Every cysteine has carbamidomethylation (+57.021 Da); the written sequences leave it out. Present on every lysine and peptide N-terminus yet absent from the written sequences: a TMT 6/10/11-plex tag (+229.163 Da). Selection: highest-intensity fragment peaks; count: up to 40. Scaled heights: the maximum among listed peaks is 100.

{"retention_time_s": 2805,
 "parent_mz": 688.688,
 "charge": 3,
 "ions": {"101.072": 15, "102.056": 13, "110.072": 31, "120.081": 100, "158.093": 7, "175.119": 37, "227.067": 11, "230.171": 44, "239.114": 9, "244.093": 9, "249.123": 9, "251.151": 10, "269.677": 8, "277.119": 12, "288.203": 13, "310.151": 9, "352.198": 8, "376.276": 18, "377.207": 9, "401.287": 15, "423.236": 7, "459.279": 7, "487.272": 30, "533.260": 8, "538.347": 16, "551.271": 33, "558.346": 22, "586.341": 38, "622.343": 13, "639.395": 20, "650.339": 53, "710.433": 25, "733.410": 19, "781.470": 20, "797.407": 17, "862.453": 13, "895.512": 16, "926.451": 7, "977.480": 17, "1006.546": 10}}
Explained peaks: {"175.12": "y1 +R", "288.20": "y2 +I", "401.29": "y3 +L", "538.35": "y4 +H", "269.68": "y4(2+)", "639.40": "y5 +T", "710.43": "y6 +A", "781.47": "y7 +A", "895.51": "y8 +N", "377.21": "b1 +M[Oxidation]", "551.27": "b3 +SS", "650.34": "b4 +V", "797.41": "b5 +F", "926.45": "b6 +E", "158.09": "y1-NH3", "1006.55": "y9-NH3", "487.27": "b3-CH4SO", "533.26": "b3-H2O", "586.34": "b4-CH4SO", "733.41": "b5-CH4SO", "862.45": "b6-CH4SO", "977.48": "b7-CH4SO", "622.34": "a4", "239.11": "int TH", "244.09": "int DQ", "249.12": "int FE-CO", "251.15": "int HL", "277.12": "int FE", "310.15": "int ATH", "352.20": "int THL", "423.24": "int ATHL", "101.07": "Q immonium", "102.06": "E immonium", "110.07": "H immonium", "120.08": "F immonium", "230.17": "whole tag"}
ID: M[Oxidation]SSVFEDQNAATHLIR
Reliability: secure, 99%
Not ruled out: -
Mods: oxidation on M1; Matched intensity: 92%; Backbone bonds with an ion: 13 of 15; From protein: [Pyruvate dehydrogenase [acetyl-transferring]]-phosphatase 1, mitochondrial (Pdp1, Q3UV70); Position in protein: 469-484; Observed mass: 2063.042 Da

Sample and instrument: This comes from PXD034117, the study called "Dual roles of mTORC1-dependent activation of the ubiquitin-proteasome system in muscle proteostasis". Sample organism: Mus musculus. Sample details: material: skeletal muscle. Digested with trypsin. Mass spectrometer: Q Exactive HF.